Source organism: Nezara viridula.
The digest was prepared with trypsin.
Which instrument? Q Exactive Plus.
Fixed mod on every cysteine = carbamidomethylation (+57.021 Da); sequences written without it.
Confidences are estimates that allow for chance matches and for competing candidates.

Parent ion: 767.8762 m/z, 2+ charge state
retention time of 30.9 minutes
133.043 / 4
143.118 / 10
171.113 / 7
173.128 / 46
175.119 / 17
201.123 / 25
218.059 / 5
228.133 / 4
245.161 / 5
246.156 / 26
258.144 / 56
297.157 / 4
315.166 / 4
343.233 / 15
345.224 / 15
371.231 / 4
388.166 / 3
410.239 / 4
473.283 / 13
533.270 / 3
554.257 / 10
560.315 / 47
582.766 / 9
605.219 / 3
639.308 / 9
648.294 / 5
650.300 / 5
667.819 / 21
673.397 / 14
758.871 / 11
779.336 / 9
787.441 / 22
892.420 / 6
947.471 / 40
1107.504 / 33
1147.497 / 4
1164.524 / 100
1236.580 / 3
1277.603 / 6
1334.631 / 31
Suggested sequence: SIGLGCCNLSQVAR, 99%
PTMs: only the fixed ones | Precursor mass error: -0.9 ppm | Intensity explained: 94% | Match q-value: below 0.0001 | Measured neutral mass: 1533.738 Da
Fragment assignments: 133.043 = Imm-C(cam) | 143.118 = internal-IG-CO | 171.113 = internal-IG | 173.128 = a2 | 175.119 = y1 | 201.123 = b2 | 218.059 = internal-GC | 228.133 = internal-NL | 246.156 = y2 | 258.144 = b3 | 297.157 = internal-NLS-H2O | 315.166 = internal-NLS | 343.233 = a4 | 345.224 = y3 | 371.231 = b4 | 388.166 = internal-CNL | 410.239 = b5-H2O | 473.283 = y4 | 554.257 = y9(2+) | 560.315 = y5 | 582.766 = y10(2+) | 639.308 = y11(2+) | 667.819 = y12(2+) | 673.397 = y6 | 758.871 = precursor-H2O(2+) | 787.441 = y7 | 947.471 = y8 | 1107.504 = y9 | 1147.497 = y10-NH3 | 1164.524 = y10 | 1277.603 = y11 | 1334.631 = y12
Probably co-isolated: ADLESQLMDTQER, charge 2, m/z 768.35; its peaks: 533.270 = y4 | 648.294 = y5 | 779.336 = y6 | 892.420 = y7